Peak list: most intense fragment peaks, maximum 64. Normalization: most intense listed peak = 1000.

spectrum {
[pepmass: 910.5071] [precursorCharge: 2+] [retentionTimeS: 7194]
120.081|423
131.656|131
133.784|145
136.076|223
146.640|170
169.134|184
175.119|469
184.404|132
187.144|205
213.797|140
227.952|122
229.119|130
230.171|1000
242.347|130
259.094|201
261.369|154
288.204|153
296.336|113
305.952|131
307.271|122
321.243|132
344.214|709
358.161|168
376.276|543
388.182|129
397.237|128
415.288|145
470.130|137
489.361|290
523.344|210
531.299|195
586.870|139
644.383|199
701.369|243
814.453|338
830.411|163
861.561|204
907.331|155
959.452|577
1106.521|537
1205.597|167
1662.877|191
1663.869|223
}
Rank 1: (+229.16)-NVEEEEFVLLTLR (prob. 0.99)
Mods: a TMT 6/10/11-plex tag on the N-terminus | Chemical formula: C79[13C]4H135N18[15N]O26 | Explained intensity: 48% | Cleavages seen: 8 of 12 | Organism: Mus musculus | Order not shown by the fragments: V2-E4, L9-T11
Peak assignments: F immonium = 120.081 | y1 = 175.119 | intact tag = 230.171 | y2 = 288.204 | b1 = 344.214 | internal VEE = 358.161 | a2 = 415.288 | b4 = 701.369 | b5 = 830.411 | y7 = 861.561 | b6 = 959.452 | b7 = 1106.521 | b8 = 1205.597

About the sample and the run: The sample analysed here came from Mus musculus. The proteins underwent trypsin digestion. Recorded on Orbitrap Fusion Lumos.